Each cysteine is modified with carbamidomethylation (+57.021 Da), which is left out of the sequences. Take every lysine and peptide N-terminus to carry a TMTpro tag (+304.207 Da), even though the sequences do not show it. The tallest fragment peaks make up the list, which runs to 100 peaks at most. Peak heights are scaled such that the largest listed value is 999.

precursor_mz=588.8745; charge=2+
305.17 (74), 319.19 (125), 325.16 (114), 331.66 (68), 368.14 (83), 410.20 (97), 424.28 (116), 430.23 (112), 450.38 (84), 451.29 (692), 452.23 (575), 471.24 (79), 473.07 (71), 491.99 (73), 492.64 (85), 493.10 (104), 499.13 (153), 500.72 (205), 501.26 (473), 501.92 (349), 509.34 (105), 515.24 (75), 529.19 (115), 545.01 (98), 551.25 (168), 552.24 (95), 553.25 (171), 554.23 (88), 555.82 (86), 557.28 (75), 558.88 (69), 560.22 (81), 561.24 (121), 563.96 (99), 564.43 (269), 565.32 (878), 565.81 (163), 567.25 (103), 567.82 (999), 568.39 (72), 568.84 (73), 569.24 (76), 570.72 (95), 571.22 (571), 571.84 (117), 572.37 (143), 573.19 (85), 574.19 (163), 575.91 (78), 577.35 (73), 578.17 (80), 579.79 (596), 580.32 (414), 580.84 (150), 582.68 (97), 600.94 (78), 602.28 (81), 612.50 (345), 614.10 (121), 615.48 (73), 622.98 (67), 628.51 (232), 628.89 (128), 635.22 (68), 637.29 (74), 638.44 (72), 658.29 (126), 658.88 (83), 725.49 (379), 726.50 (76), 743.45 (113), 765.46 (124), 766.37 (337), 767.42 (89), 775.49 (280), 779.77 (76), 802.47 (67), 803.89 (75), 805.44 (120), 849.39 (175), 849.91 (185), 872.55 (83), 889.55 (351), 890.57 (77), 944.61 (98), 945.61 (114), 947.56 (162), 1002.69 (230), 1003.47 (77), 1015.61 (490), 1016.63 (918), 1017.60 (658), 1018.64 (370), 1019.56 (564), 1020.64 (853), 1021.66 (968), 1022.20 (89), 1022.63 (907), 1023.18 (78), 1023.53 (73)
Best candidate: FLPLNIR, probability 98%
Modifications: only the fixed ones; Formula: C50[13C]7H94N12[15N]2O12; Calculated monoisotopic mass: 1175.7351 Da; From protein: E3 ubiquitin-protein ligase RBBP6 (RBBP6, Q7Z6E9); Protein positions: 865-871; Taxon: Homo sapiens; Order not fixed by the main ion series: none
Peaks accounted for:
a1 424.28
y4 515.24
b2 565.32
parent-H2O^2 579.79
y5 612.50
y6 725.49
y6 13C 726.50
b4 775.49
b5-NH3 872.55
b5 889.55
b5 13C 890.57
b6 1002.69

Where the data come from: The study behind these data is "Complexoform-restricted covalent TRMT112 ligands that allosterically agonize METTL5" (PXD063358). The sample derives from Homo sapiens. Recorded for this sample: strain: Ramos; material: cells; extract: streptavidin enrichment of probe-labelled proteins (protein-directed ABPP); method: TMT multiplex, MS3, Orbitrap; multiplexed conditions: DMSO or competitors FWG-1A, FWG-1B, FWG-2A, FWG-2B (50 µM, 3 h) followed by alkyne probes FWG-3A, FWG-3B, FWG-4A, FWG-4B (10 µM, 1 h); fraction: 01. Protease for the digest: trypsin. The peptide ions were fragmented by CID. Fragment masses are of low resolution, good to about 0.5 m/z.